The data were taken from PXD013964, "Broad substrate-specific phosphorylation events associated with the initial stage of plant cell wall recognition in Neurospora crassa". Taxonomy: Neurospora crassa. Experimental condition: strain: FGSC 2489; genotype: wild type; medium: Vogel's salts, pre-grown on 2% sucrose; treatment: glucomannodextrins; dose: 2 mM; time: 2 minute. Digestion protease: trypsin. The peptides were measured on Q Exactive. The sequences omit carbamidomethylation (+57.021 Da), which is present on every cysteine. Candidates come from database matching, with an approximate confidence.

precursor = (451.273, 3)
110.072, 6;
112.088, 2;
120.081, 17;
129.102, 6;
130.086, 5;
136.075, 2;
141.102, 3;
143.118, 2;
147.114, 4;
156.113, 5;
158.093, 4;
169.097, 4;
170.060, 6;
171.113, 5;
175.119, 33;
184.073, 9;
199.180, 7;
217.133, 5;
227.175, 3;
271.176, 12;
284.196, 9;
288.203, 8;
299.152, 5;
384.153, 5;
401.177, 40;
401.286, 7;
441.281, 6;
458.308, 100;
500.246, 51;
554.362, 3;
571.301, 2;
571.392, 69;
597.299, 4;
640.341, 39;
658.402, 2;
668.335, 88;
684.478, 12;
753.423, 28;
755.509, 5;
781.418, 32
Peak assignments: {"175.12": "y1 +R", "288.20": "y2 +I", "401.29": "y3 +L", "458.31": "y4 +G", "571.39": "y5 +L", "684.48": "y6 +I", "755.51": "y7 +A", "401.18": "b3 +RED", "500.25": "b4 +V", "597.30": "b5 +P", "299.15": "b5++", "668.34": "b6 +A", "781.42": "b7 +I", "158.09": "y1-NH3", "271.18": "y2-NH3", "441.28": "y4-NH3", "554.36": "y5-NH3", "384.15": "b3-NH3", "640.34": "a6", "753.42": "a7", "141.10": "internal PA-CO", "143.12": "internal LG-CO", "169.10": "internal PA", "171.11": "internal LG", "199.18": "internal IL-CO", "227.18": "internal IL", "284.20": "internal ILG", "112.09": "immonium R-NH3"}
Call: REDVPAILGLIR
Confidence: near certain, 99%
Other contenders: none close
Modifications: none
Formula: C60H106N18O17
Theoretical neutral mass: 1350.7983 Da
Backbone bonds with an ion: 9 of 11
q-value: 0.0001
Source protein: Acetyltransferase (NCU07589, Q7SBG7)
Location: 13-24
Species: Neurospora crassa
Neutral mass: 1350.797 Da